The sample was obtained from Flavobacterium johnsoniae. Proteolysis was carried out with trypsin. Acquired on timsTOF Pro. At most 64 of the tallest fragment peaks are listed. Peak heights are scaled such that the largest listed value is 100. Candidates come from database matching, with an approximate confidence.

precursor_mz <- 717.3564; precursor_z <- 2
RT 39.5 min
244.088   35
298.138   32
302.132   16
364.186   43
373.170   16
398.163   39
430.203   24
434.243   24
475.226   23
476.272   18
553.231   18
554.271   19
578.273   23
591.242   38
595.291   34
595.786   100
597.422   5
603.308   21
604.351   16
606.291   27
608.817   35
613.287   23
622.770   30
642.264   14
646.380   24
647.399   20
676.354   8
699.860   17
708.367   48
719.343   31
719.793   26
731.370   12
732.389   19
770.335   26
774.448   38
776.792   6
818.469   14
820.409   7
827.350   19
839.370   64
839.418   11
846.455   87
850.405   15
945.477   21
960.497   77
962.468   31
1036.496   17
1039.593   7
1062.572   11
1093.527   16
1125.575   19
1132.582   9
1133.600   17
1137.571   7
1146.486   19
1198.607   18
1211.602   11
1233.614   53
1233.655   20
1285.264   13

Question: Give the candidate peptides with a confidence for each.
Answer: AETATDAQGLLSQ[Deamidated]K 90%

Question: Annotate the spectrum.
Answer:
302.13: b3
373.17: b4
476.27: y4
608.82: y12-NH3^2
642.26: b7-H2O
646.38: y6
708.37: prec-H2O^2
770.34: b8-H2O
774.45: y7
827.35: b9-H2O
960.50: y9
1132.58: y11
1233.61: y12